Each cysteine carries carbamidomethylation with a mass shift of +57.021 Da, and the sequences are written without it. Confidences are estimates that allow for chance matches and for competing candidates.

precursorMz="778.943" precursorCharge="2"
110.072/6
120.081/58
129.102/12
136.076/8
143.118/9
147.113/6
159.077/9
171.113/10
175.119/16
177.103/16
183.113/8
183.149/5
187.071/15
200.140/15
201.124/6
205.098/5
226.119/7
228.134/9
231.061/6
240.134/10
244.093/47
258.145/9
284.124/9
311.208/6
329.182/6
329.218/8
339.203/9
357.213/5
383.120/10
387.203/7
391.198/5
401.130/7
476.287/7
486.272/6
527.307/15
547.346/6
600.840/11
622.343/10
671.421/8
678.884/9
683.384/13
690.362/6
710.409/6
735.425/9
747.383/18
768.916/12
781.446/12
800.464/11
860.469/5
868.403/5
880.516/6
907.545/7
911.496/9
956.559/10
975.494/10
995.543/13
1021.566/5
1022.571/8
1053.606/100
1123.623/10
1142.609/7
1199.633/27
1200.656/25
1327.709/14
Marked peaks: {"y1": 175.12, "y7": 671.42, "y8": 800.46, "y10": 956.56, "y11": 1053.61, "y11++": 527.31, "y12++": 600.84, "b2": 171.11, "b3": 258.15, "b4": 357.21, "b3-H2O": 240.13, "b4-H2O": 339.20, "b5-H2O": 486.27, "a2": 143.12, "a4": 329.22, "internal-GSVF": 391.20, "Imm-F": 120.08}
Putative IDs:
* LGSVFPGVEAGLAALR | 99%
Mods: none
Monoisotopic mass: 1555.8722 Da
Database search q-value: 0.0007
Protein match: Phosphoglycolate phosphatase, plasmid (cbbZP, P40853)
Order not fixed by the main ion series: L1-G2, G7-V8, A10-L15
Probably co-isolated: DAGLGFDVAYTSVLK (2+), giving y1 147.11, b2 187.07, b3 244.09, y5 547.35, y6 710.41, y7 781.45, y8 880.52, y9 995.54, y10 1142.61, y11 1199.63

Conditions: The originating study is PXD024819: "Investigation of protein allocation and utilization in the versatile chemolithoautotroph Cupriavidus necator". In terms of species, the sample is from Cupriavidus necator H16. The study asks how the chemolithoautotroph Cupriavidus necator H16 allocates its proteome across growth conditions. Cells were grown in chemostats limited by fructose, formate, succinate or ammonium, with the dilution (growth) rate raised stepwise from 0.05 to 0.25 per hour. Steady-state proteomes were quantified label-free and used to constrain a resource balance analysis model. Sample conditions: strain: H16 (DSM 428); genome: GCA_000009285.2; material: whole cells; setting: chemostat steady state; medium: minimal medium, ammonium limitation (fructose carbon source); dilution rate: 0.25 per hour. Proteolysis was carried out with trypsin. Which instrument and fragmentation? Q Exactive HF and HCD.